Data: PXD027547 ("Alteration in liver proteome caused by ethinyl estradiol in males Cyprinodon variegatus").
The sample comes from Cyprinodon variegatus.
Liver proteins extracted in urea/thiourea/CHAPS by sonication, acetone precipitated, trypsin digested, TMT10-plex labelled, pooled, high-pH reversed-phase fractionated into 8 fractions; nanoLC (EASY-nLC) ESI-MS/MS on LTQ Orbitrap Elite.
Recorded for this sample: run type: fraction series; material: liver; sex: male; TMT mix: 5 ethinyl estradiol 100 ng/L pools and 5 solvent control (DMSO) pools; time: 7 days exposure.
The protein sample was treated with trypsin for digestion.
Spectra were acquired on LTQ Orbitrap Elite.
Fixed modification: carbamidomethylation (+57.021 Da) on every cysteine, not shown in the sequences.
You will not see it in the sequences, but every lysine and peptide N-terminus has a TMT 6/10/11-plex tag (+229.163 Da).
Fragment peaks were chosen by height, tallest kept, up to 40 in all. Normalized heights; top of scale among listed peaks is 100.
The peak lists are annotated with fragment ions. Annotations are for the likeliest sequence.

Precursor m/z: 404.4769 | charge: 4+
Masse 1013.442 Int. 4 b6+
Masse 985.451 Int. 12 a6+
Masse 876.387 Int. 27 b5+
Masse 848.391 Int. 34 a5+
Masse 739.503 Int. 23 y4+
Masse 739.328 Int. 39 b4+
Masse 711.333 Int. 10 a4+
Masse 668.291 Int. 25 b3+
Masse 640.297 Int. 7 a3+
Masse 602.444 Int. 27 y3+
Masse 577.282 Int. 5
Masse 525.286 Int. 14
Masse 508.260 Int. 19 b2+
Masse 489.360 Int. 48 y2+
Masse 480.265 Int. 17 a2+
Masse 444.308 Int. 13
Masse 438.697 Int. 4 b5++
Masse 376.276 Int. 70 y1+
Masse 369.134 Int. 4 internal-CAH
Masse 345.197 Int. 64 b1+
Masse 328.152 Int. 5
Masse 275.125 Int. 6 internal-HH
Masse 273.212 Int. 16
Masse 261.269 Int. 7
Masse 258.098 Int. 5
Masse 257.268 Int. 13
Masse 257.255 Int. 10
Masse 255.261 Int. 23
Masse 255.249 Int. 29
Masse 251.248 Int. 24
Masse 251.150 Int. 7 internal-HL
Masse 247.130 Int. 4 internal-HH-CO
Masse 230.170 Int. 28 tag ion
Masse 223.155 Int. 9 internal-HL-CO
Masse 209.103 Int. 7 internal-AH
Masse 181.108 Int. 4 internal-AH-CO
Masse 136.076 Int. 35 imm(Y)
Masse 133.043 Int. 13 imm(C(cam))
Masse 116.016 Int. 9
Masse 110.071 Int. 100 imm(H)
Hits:
1) DYCAHHLLK | very high, 99%
Molecular formula: C67[13C]8H117N17[15N]2O18S
Theoretical neutral mass: 1613.8754 Da
Precursor mass error: +1.9 ppm
Intensity explained: 79%
Bond coverage: 8 of 8
Source protein: NADH dehydrogenase [ubiquinone] 1 beta subcomplex subunit 7 (A0A3Q2DYE1)
Position in protein: 57-65
Stretches of unproven order: none